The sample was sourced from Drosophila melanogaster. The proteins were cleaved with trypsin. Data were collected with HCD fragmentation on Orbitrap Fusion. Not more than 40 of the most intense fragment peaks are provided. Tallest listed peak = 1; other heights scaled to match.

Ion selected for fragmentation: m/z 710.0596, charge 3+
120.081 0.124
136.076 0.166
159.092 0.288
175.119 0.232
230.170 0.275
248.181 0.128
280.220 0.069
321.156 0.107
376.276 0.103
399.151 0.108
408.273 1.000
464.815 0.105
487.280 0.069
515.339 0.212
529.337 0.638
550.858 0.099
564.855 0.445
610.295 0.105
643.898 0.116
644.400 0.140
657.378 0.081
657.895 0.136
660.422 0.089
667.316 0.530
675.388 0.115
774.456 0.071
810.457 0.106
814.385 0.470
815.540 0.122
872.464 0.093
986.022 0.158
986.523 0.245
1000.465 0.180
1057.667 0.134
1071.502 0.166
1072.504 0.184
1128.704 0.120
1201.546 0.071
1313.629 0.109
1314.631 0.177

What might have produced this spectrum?
(+229.16)-K(+229.16)LDLEAWFGGSGAYR
How sure: very strong
Lower-ranked matches: none

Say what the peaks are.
{"120.081": "F immonium", "136.076": "Y immonium", "159.092": "W immonium", "175.119": "y1", "230.170": "cleaved tag", "321.156": "y2-NH3", "408.273": "b3^2", "464.815": "b4^2", "529.337": "b5^2", "564.855": "b6^2", "610.295": "y6", "657.895": "b7^2", "667.316": "y7", "814.385": "y8", "815.540": "b3", "1000.465": "y9", "1057.667": "b5", "1071.502": "y10", "1072.504": "y10 M+1", "1128.704": "b6", "1313.629": "y12"}